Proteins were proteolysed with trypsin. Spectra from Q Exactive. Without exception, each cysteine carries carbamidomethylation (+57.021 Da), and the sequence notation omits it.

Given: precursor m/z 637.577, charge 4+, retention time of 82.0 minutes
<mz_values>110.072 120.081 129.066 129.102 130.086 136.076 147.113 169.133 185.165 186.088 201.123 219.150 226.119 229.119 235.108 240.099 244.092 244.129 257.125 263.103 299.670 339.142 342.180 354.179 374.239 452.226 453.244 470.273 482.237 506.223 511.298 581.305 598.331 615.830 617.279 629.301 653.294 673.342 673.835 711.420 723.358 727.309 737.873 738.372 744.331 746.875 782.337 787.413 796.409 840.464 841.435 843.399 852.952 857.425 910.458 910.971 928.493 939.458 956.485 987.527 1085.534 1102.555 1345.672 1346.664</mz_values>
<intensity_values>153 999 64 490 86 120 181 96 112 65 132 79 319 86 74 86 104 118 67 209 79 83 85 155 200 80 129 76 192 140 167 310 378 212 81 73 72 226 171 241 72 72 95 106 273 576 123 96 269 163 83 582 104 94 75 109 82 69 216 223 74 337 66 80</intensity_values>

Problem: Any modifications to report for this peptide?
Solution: No, none to report.

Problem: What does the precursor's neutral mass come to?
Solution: By the relation M = (m/z − 1.00728) × 4, M is 2546.279 Da.

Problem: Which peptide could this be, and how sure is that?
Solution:
* VPQQQFDLVFDKDFELSHNLK (prob. 0.99)

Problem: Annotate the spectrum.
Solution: 110.07 is imm(H), 120.08 is imm(F), 129.10 is y1-H2O, 130.09 is y1-NH3, 147.11 is y1, 169.13 is a2, 201.12 is LS internal, 226.12 is PQ internal, 229.12 is DL internal, 235.11 is FD-CO internal, 244.13 is DK internal, 257.13 is QQ internal, 263.10 is FD internal, 299.67 is y5++, 339.14 is SHN internal, 354.18 is PQQ internal, 374.24 is y3, 452.23 is LSHN internal, 453.24 is b4, 482.24 is PQQQ internal, 506.22 is FDKD internal, 511.30 is y4, 581.31 is b5, 598.33 is y5, 615.83 is y10++, 629.30 is PQQQF internal, 673.34 is y11++, 711.42 is y6, 737.87 is y12-H2O++, 738.37 is y12-H2O++ isotope, 744.33 is PQQQFD internal, 746.88 is y12++, 787.41 is y13-H2O++, 796.41 is y13++, 840.46 is y7, 843.40 is b7, 852.95 is y14++, 910.46 is y15++, 928.49 is a8, 939.46 is b8-NH3, 956.49 is b8, 987.53 is y8, 1085.53 is y9-NH3, 1102.56 is y9, 1345.67 is y11, 1346.66 is y11 isotope

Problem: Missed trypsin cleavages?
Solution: The sequence shows 1: after K12.

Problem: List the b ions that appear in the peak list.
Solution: b4, b5, b7 and b8.

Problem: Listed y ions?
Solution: y1, y3, y4, y5, y6, y7, y8, y9, y10, y11, y12, y13, y14 and y15.

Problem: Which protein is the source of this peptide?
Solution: C2H2-type domain-containing protein (A0A3Q7HYW7), residues 63 to 83.